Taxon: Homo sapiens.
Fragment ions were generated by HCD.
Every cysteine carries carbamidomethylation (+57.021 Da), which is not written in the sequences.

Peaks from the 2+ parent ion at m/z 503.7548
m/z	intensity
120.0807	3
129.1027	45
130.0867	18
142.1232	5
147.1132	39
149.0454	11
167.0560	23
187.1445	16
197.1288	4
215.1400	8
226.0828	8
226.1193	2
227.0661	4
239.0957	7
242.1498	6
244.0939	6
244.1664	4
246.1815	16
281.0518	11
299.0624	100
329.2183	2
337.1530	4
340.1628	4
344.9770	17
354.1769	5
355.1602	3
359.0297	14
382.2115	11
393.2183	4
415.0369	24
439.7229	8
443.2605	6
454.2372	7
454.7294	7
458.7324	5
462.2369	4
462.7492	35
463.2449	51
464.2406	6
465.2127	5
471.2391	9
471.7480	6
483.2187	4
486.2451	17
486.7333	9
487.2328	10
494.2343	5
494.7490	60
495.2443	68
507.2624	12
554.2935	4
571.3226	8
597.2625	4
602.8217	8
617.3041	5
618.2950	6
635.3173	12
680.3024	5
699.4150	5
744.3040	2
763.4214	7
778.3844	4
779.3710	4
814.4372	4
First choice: QDKQNM[Oxidation]VK
How sure: firm, 99%
PTMs: oxidation on M6
Mass error: +3.7 ppm
Matched intensity: 43%
Taxon: Homo sapiens
Observed mass: 1005.495 Da
Residues whose order the peaks leave open: none
Annotation: {"495.2443": "prec-NH3++", "494.7490": "prec-H2O++", "129.1027": "y(1)-H2O", "147.1132": "y(1)", "130.0867": "y(1)-NH3", "246.1815": "y(2)", "507.2624": "y(4)", "635.3173": "y(5)", "382.2115": "y(6)++", "226.0828": "b(2)-H2O", "439.7229": "y(7)++", "571.3226": "y(5)-CH4SO", "763.4214": "y(6)", "443.2605": "y(4)-CH4SO", "244.0939": "b(2)", "618.2950": "y(5)-NH3", "699.4150": "y(6)-CH4SO", "354.1769": "b(3)-H2O", "393.2183": "y(3)", "597.2625": "b(5)-NH3", "227.0661": "b(2)-NH3", "483.2187": "b(4)-NH3", "355.1602": "b(3)-NH3", "744.3040": "b(6)-NH3", "329.2183": "y(3)-CH4SO"}